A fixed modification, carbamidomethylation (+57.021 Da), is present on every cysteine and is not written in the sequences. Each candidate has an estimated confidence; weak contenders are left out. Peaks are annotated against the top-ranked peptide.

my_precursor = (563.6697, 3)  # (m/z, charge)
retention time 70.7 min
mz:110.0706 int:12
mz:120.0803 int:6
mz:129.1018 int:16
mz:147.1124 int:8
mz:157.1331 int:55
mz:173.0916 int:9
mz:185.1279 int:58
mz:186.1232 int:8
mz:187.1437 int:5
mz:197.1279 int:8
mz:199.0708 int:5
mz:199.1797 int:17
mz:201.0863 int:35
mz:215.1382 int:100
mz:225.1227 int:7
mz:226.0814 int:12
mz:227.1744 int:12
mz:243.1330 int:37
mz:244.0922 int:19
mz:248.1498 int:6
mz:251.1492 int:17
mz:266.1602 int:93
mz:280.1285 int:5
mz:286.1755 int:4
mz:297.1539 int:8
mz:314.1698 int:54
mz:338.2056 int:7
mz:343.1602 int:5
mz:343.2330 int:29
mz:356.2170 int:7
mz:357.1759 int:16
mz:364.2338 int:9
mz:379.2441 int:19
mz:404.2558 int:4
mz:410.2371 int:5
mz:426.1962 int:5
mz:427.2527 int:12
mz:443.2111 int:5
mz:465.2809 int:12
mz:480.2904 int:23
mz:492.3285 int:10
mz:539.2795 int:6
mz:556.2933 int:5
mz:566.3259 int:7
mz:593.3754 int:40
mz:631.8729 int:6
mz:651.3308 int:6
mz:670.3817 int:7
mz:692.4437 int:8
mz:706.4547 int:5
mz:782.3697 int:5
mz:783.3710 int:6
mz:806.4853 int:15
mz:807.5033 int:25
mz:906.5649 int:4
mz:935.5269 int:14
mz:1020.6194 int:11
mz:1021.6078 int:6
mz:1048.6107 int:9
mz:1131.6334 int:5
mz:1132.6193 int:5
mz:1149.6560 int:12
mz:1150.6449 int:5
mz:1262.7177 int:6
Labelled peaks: y2 = 215.1382, y3 = 343.2330, y4 = 480.2904, y5 = 593.3754, y6 = 706.4547, y7 = 807.5033, y7++ = 404.2558, y8 = 906.5649, y9 = 1020.6194, y10 = 1149.6560, y11++ = 631.8729, b2 = 185.1279, b3 = 314.1698, b4 = 427.2527, y2-H2O = 197.1279, y10-NH3 = 1132.6193, y10-H2O++ = 566.3259, a2 = 157.1331, a3 = 286.1755, internal AE-CO = 173.0916, internal LL-CO = 199.1797, internal AE = 201.0863, internal EL-H2O = 225.1227, internal EN-H2O = 226.0814, internal LL = 227.1744, internal EL = 243.1330, internal EN = 244.0922, internal IH = 251.1492, internal HK = 266.1602, internal ELL-H2O = 338.2056, internal ENV = 343.1602, internal ELL = 356.2170, internal LEN = 357.1759, internal LIH = 364.2338, internal IHK = 379.2441, internal TLIH = 465.2809, internal LIHK = 492.3285, imm(H) = 110.0706
Putative IDs: {"IAELLENVTLIHKPV": "99%"}
PTMs: none; Formula: C78H133N19O22; Calculated monoisotopic mass: 1687.9873 Da; Error: +0.0 ppm; Cleavages seen: 12 of 14; From protein: Ubiquitin carboxyl-terminal hydrolase 10 (USP10, Q14694); Taxon: Homo sapiens; Measured neutral mass: 1687.987 Da; Order not shown by the fragments: I1-A2, P14-V15

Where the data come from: Source species: Homo sapiens. Sample details: clinical group: histologically normal; time: adult; material: B cells; extract: basic reversed-phase peptide fractionation; method: basic reversed-phase fractionation, LTQ Orbitrap Elite; fraction: 08. Fragmentation method: HCD.